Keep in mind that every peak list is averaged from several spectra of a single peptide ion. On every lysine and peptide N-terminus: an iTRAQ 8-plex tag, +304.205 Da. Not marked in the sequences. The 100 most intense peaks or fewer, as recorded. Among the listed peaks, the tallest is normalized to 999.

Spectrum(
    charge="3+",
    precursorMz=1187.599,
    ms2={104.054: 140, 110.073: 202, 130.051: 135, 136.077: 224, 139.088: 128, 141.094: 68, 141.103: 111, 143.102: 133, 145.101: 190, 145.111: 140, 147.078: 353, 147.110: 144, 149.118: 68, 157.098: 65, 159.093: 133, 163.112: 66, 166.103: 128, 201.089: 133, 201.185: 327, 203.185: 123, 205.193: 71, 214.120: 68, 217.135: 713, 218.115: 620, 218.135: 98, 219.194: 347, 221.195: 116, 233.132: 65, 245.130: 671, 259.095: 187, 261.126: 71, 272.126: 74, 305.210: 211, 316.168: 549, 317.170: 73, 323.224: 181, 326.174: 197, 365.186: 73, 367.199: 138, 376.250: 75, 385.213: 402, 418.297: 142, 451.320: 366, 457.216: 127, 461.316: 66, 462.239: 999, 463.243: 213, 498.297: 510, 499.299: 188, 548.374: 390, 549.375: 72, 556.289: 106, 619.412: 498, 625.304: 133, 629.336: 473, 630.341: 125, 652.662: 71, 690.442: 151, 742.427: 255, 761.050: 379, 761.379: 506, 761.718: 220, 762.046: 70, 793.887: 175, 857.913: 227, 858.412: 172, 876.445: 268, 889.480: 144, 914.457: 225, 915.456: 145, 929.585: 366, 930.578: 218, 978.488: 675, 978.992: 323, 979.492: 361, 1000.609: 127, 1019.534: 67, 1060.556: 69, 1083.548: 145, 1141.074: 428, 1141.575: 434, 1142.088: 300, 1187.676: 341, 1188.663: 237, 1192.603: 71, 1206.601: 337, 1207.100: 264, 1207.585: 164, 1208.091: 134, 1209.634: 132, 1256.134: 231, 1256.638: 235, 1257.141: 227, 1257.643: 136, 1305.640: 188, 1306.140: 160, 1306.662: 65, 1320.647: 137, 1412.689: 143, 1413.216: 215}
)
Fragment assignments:
Imm-M: 104.054
Imm-H: 110.073
y1-NH3: 130.051
Imm-Y: 136.077
y1: 147.078
y2-NH3: 201.089
y2: 218.115
cleaved tag: 305.210
internal AIM: 316.168
internal AIM 13C: 317.170
internal PID: 326.174
y3: 365.186
internal PIDM: 457.216
b1: 461.316
y4: 462.239
y4 13C: 463.243
internal PIDMV: 556.289
y5: 625.304
b11^2: 793.887
b12^2: 857.913
b12^2 13C: 858.412
b5: 876.445
b13^2: 914.457
b14^2: 978.488
b14^2 13C: 978.992
b14^2 13C2: 979.492
b7: 1060.556
b16^2: 1083.548
b17^2: 1141.074
b17^2 13C: 1141.575
b17^2 13C2: 1142.088
b18^2: 1206.601
b18^2 13C: 1207.100
b18^2 13C2: 1207.585
b18^2 13C3: 1208.091
b19^2: 1256.134
b19^2 13C: 1256.638
b19^2 13C2: 1257.141
b19^2 13C3: 1257.643
b20^2: 1305.640
b20^2 13C: 1306.140
b20^2 13C2: 1306.662
b9: 1320.647
What it could be: {"RGQDDAIMEEHQIQPIDMVVVNLYPFAQ": 0.99}
Elemental formula: C150[13C]7H246N41[15N]O48S2
Calculated mass: 3559.7746 Da
Share of listed intensity explained: 48%
Bonds covered: 18 of 27
Source protein: Bifunctional purine biosynthesis protein PurH (purH, P15639)
Position in protein: 83-110
Taxon: Escherichia coli

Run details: Material from Escherichia coli was analysed. The experiment used HCD for fragmentation.